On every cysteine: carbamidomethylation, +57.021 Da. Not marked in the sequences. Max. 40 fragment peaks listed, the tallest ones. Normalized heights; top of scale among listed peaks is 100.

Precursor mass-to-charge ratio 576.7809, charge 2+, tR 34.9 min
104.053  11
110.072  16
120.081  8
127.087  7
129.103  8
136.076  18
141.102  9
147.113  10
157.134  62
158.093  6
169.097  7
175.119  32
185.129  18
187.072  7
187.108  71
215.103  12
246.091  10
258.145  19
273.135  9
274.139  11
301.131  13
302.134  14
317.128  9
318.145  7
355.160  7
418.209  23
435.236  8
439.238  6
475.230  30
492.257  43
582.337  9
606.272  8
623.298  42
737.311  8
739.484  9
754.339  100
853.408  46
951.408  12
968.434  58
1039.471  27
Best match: LAN[+0.9840]VMMGPYR (prob. 99%)
Mods: deamidation on N3; Formula: C50H81N13O14S2; Intensity explained: 78%; Cleavages seen: 8 of 9; Protein match: Vinculin (VCL, P18206); Taxon: Homo sapiens
Identified fragments:
ion	m/z
imm M	104.053
imm Y	136.076
a2	157.134
y1-NH3	158.093
y1	175.119
b2	185.129
int(AN[+0.9840])	187.072
int(N[+0.9840]V-CO)	187.108
int(N[+0.9840]V)	215.103
int(GPY)	318.145
y3-NH3	418.209
y3	435.236
y4-NH3	475.230
y4	492.257
y5-NH3	606.272
y5	623.298
y6-NH3	737.311
y6	754.339
y7	853.408
y8-NH3	951.408
y8	968.434
y9	1039.471

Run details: Sample species: Homo sapiens. The sample: clinical group: histologically normal; time: adult; material: platelets; extract: basic reversed-phase peptide fractionation; method: basic reversed-phase fractionation, LTQ Orbitrap Velos; fraction: 25. The digesting enzyme was trypsin. The experiment used HCD for fragmentation.